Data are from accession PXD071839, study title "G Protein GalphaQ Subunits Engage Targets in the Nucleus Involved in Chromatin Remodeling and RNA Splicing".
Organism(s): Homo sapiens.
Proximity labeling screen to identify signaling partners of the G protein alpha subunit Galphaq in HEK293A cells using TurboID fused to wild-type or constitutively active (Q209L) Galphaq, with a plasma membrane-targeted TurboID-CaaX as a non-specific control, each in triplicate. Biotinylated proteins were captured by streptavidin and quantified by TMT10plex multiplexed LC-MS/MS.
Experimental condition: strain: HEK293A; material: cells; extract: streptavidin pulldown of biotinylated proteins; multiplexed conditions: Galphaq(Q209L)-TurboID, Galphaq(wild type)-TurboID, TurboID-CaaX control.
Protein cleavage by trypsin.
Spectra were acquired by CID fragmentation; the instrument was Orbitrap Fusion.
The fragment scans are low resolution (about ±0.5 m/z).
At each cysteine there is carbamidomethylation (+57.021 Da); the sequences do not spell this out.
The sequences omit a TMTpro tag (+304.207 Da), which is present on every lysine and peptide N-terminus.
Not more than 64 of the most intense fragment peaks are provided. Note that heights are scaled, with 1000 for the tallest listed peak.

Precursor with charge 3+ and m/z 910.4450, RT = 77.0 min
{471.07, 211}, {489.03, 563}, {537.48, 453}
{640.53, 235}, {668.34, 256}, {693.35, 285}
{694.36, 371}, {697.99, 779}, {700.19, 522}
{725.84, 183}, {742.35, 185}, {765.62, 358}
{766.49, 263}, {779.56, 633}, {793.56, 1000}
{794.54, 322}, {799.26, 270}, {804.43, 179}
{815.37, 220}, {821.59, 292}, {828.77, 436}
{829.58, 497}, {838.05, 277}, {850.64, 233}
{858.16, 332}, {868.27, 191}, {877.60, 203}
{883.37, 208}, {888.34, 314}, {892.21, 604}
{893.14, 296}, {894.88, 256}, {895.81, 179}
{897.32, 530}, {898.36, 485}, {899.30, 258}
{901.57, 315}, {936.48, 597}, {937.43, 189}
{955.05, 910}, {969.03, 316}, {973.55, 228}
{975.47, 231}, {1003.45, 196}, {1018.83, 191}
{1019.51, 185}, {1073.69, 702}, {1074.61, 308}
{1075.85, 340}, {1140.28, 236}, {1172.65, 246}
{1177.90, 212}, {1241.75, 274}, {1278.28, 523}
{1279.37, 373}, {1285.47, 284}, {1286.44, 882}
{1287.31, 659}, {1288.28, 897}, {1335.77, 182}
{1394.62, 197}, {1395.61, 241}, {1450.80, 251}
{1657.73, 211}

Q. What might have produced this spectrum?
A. ASASGDDSHFDYVHDQNQK (near certain, 99%)

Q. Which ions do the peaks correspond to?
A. 537.48: y6++ | 640.53: b10++ | 668.34: y8++ | 693.35: y3 | 697.99: b11++ | 725.84: y9++ | 779.56: b12++ | 793.56: b6 | 794.54: b6 M+1 | 799.26: y10++ | 804.43: y4-NH3 | 821.59: y4 | 828.77: b13++ | 868.27: y11++ | 897.32: b14++ | 936.48: y5 | 937.43: y5 M+1 | 955.05: b15++ | 969.03: y13++ | 1018.83: b16++ | 1073.69: y6 | 1074.61: y6 M+1 | 1075.85: b17++ | 1140.28: b18++ | 1172.65: y7 | 1177.90: y18++ | 1335.77: y8 | 1394.62: b11 | 1450.80: y9

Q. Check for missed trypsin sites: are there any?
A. Zero missed sites.

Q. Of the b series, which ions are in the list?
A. b6, b10, b11, b12, b13, b14, b15, b16, b17 and b18.